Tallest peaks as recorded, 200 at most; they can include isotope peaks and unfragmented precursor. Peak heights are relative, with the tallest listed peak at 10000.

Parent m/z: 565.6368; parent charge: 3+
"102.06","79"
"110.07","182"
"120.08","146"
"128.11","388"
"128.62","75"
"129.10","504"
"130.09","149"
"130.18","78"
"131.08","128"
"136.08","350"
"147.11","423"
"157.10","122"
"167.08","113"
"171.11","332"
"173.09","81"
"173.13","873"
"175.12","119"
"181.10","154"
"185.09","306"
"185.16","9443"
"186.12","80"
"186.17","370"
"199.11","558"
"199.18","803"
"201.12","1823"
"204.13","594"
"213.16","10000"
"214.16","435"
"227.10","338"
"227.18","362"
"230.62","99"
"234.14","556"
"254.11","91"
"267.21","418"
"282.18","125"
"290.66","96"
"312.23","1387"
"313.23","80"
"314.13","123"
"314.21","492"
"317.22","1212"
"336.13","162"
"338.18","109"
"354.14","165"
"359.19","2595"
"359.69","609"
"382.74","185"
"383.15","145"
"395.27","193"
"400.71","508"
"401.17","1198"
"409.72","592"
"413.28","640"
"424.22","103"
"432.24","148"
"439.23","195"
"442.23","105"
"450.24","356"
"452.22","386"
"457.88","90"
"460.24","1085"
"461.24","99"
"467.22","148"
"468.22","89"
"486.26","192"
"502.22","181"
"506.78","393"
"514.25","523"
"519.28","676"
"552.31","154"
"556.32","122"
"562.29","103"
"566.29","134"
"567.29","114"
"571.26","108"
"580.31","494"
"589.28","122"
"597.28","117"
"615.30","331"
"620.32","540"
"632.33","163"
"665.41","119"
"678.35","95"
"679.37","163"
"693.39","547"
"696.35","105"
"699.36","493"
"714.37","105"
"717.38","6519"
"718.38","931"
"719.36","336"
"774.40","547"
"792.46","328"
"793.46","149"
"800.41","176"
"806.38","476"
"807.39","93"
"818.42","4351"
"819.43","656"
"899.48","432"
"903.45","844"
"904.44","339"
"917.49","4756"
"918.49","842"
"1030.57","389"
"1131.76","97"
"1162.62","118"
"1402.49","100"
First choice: LLESHLVPSSTAPESK
Certainty: 0.90
Modifications: none
Elemental formula: C74H123N19O26
Error: -0.1 ppm
Intensity explained: 13%
Cleavages seen: 10 of 15
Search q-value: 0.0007
Source protein: 14-3-3-like protein GF14-B (GF14B, Q7XTE8)
Neutral mass: 1693.889 Da
Fragment annotation:
110.07 immonium H
129.10 y1-H2O
130.09 y1-NH3
147.11 y1
173.09 y3-H2O(2+)
199.18 a2
227.18 b2
230.62 y4(2+)
234.14 y2
290.66 b5(2+)
442.23 y4-H2O
452.22 y9(2+)
460.24 y4
461.24 y4 M+1
514.25 y5-NH3
552.31 a5
562.29 b5-H2O
580.31 b5
615.30 y6-NH3
632.33 y6
693.39 b6
719.36 y7
792.46 b7
793.46 b7 M+1
806.38 y8
807.39 y8 M+1
903.45 y9
Probably mixed in: VLVTPTSDLGK/2 at m/z 565.33, with y2 204.13, b2 213.16, b3 312.23, y3 317.22, b4 413.28, y4 432.24, y5 519.28, y6 620.32, y7 717.38, y8 818.42, y9 917.49, y10 1030.57

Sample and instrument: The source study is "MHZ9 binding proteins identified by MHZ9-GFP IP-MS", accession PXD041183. Taxonomy: Oryza sativa. Seedlings treated with ethylene, proteins extracted in NP-40 IP buffer, GFP-Trap bead immunoprecipitation, elution in SDS loading buffer; LC-MS/MS on a Q Exactive. Sample details: material: etiolated seedlings; treatment: ethylene; dose: 10 μL/L; time: 8 h ethylene, 2-day-old seedlings; extract: GFP-Trap immunoprecipitation. Proteolysis: trypsin. Acquisition instrument: Q Exactive.